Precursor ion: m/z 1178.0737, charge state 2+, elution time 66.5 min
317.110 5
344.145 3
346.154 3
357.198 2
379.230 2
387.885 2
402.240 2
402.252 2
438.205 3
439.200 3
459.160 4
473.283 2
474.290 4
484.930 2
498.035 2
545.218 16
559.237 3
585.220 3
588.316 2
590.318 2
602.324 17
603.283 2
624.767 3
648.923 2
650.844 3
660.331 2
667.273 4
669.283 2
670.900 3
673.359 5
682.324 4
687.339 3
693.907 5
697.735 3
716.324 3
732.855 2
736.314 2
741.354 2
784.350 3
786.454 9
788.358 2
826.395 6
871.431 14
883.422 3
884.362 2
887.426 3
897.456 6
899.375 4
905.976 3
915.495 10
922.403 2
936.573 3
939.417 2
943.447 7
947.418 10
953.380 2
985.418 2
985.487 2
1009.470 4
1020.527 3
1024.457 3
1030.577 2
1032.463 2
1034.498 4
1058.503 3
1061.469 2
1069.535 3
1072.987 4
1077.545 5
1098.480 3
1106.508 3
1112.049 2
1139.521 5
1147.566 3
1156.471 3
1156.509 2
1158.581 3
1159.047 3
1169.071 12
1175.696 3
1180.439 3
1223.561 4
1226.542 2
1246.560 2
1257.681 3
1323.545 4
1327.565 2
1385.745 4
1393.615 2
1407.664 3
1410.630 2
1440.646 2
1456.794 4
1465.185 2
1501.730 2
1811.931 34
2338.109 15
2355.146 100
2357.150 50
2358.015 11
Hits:
1) NSDIDPQEAQQTLEIAEANLR (prob. 0.99)
Elemental formula: C97H159N29O39
Calculated monoisotopic mass: 2354.1350 Da
Matched intensity: 40%
Backbone bonds with an ion: 14 of 20
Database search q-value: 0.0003
Organism: Arabidopsis thaliana
Precursor neutral mass: 2354.133 Da
Labelled peaks: 402.240 y3 +NLR, 473.283 y4 +A, 602.324 y5 +E, 673.359 y6 +A, 786.454 y7 +I, 915.495 y8 +E, 1257.681 y11 +QTL, 1385.745 y12 +Q, 1456.794 y13 +A, 905.976 y16^2 +PQE, 1077.545 y19^2 +DID, 317.110 b3 +NSD, 545.218 b5 +ID, 899.375 b8 +PQE, 1098.480 b10 +AQ, 1226.542 b11 +Q, 1327.565 b12 +T, 1440.646 b13 +L, 897.456 y16-NH3^2, 1112.049 y20-H2O^2, 953.380 b9-NH3, 1169.071 precursor-H2O^2, 2355.146 precursor, 344.145 internal DID

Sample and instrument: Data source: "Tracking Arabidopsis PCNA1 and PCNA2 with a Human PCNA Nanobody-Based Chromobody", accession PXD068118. Sample species: Arabidopsis thaliana. Sample conditions: material: flower buds; genotype: pPCNA1-PCNA1-TagRFP expressing; treatment: pull-down with RFP-Trap; extract: formaldehyde cross-linked RFP-Trap immunoprecipitate. Protease for the digest: trypsin. Acquisition was done on timsTOF Pro 2.